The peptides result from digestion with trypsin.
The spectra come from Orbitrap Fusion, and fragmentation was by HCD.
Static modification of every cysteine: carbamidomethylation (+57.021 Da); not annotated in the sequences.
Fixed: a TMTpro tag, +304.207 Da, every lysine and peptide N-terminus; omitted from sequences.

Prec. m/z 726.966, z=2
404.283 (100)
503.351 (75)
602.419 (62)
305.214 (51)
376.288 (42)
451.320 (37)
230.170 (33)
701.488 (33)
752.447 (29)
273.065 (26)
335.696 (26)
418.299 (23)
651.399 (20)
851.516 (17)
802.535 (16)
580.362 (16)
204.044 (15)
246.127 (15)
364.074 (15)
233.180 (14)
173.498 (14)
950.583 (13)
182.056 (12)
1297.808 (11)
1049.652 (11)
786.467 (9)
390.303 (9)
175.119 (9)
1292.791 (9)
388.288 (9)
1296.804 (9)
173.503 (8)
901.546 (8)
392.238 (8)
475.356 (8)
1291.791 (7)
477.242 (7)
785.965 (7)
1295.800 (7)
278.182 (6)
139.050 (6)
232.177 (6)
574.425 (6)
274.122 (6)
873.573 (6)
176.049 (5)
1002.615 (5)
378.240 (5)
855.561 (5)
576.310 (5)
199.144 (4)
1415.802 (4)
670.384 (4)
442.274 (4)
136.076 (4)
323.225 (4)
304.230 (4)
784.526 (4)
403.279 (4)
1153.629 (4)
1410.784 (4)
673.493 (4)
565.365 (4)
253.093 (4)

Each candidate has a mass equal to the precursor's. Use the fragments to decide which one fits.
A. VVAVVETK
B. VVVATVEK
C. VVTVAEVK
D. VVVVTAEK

Selected: D, VVVVTAEK. Ion types: b and y; matched: 6 for A, 10 for B, 6 for C and 14 for D.

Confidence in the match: 99%
Labelled peaks: y1 at 451.320 | y2 at 580.362 | y3 at 651.399 | y4 at 752.447 | y5 at 851.516 | y6 at 950.583 | y7 at 1049.652 | b1 at 404.283 | b2 at 503.351 | b3 at 602.419 | b4 at 701.488 | b5 at 802.535 | b6 at 873.573 | b7 at 1002.615 | b5-H2O at 784.526 | b6-H2O at 855.561 | a1 at 376.288 | a2 at 475.356 | a3 at 574.425 | a4 at 673.493 | internal VV at 199.144 | tag ion at 305.214